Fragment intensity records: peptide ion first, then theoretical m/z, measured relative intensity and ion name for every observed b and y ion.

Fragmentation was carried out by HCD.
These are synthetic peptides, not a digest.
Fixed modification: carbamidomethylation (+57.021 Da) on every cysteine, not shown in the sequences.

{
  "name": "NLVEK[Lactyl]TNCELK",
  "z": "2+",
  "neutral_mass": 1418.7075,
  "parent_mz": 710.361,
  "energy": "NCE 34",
  "mz": [147.113, 228.134, 260.197, 596.798, 656.361, 1192.588],
  "intensity": [100, 28, 76, 5, 3, 10],
  "annotation": ["y1", "b2", "y2", "y9++", "b5", "y9"]
}

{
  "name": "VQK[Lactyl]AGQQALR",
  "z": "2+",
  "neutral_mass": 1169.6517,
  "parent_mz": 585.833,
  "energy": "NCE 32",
  "mz": [175.119, 228.134, 288.203, 308.182, 336.693, 359.240, 372.212, 428.250, 472.270, 487.299, 498.777, 499.287, 536.299, 556.309, 615.357, 672.379, 684.367, 743.416, 812.426, 883.463, 943.532, 1071.591],
  "intensity": [26, 38, 7, 1, 1, 9, 1, 32, 13, 10, 1, 5, 10, 1, 6, 59, 1, 85, 1, 1, 100, 1],
  "annotation": ["y1", "b2", "y2", "y5++", "y6++", "y3", "y7++", "b3", "y8++", "y4", "b9++", "b4", "y9++", "b5", "y5", "y6", "b6", "y7", "b7", "b8", "y8", "y9"]
}

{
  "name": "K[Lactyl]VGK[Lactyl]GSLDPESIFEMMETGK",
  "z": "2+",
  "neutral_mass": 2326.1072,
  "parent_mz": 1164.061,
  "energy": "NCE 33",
  "mz": [147.113, 300.192, 305.182, 357.213, 434.225, 557.329, 565.265, 696.305, 825.348, 929.494, 972.417, 1085.501, 1155.589, 1172.533, 1398.628, 1513.655, 1770.792],
  "intensity": [21, 37, 27, 21, 12, 14, 31, 38, 20, 22, 40, 13, 17, 14, 100, 26, 17],
  "annotation": ["y1", "b2", "y3", "b3", "y4", "b4", "y5", "y6", "y7", "b8", "y8", "y9", "b10", "y10", "y12", "y13", "y16"]
}

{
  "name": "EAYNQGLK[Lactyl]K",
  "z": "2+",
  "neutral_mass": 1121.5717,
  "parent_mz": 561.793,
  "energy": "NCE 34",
  "mz": [147.113, 201.087, 347.229, 364.150, 460.313, 461.753, 517.334, 645.393, 759.436, 776.357, 922.499, 976.473, 993.536],
  "intensity": [69, 41, 100, 4, 11, 4, 92, 29, 73, 3, 45, 3, 8],
  "annotation": ["y1", "b2", "y2", "b3", "y3", "y7++", "y4", "y5", "y6", "b7", "y7", "b8", "y8"]
}

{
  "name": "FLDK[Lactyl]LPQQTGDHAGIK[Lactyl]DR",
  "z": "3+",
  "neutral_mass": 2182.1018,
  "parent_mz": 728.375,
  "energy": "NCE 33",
  "mz": [175.119, 261.160, 290.146, 302.177, 376.187, 490.262, 521.782, 571.283, 576.303, 603.346, 635.313, 660.367, 699.342, 731.405, 747.868, 804.410, 868.464, 904.469, 961.982, 983.490, 1040.512, 1141.560, 1269.618, 1397.677, 1494.729],
  "intensity": [21, 16, 2, 2, 4, 7, 1, 4, 10, 2, 5, 15, 4, 12, 100, 15, 19, 5, 6, 3, 13, 15, 14, 3, 14],
  "annotation": ["y1", "b2", "y2", "y4++", "b3", "y3", "b8++", "y10++", "b4", "y4", "y11++", "y5", "y12++", "y6", "y13++", "y14++", "y7", "y15++", "y16++", "y8", "y9", "y10", "y11", "y12", "y13"]
}

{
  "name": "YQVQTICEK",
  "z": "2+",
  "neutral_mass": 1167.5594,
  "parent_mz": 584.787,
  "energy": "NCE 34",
  "mz": [147.113, 276.155, 292.129, 391.198, 436.186, 439.226, 519.256, 549.270, 650.318, 778.376, 877.445, 893.419, 1005.503],
  "intensity": [65, 8, 100, 12, 67, 3, 9, 22, 52, 36, 87, 6, 6],
  "annotation": ["y1", "y2", "b2", "b3", "y3", "y7++", "b4", "y4", "y5", "y6", "y7", "b7", "y8"]
}

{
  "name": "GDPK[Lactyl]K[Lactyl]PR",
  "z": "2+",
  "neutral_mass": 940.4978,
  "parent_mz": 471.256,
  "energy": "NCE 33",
  "mz": [173.056, 175.119, 272.172, 336.706, 385.232, 472.288, 672.404, 769.457],
  "intensity": [7, 8, 15, 2, 100, 23, 23, 36],
  "annotation": ["b2", "y1", "y2", "y4++", "y5++", "y3", "y4", "y5"]
}

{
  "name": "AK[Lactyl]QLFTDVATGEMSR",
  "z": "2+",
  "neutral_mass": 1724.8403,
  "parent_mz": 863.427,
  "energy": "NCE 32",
  "mz": [175.119, 262.151, 272.160, 393.191, 400.219, 483.221, 513.303, 522.234, 579.255, 660.372, 680.303, 732.856, 751.340, 761.419, 776.372, 850.409, 876.446, 965.436, 975.515, 1046.552, 1066.483, 1147.599, 1213.552, 1326.636, 1454.694],
  "intensity": [29, 6, 100, 15, 80, 1, 26, 10, 30, 9, 30, 1, 31, 4, 1, 35, 1, 34, 3, 1, 86, 1, 79, 47, 27],
  "annotation": ["y1", "y2", "b2", "y3", "b3", "y9++", "b4", "y4", "y5", "b5", "y6", "b13++", "y7", "b6", "b14++", "y8", "b7", "y9", "b8", "b9", "y10", "b10", "y11", "y12", "y13"]
}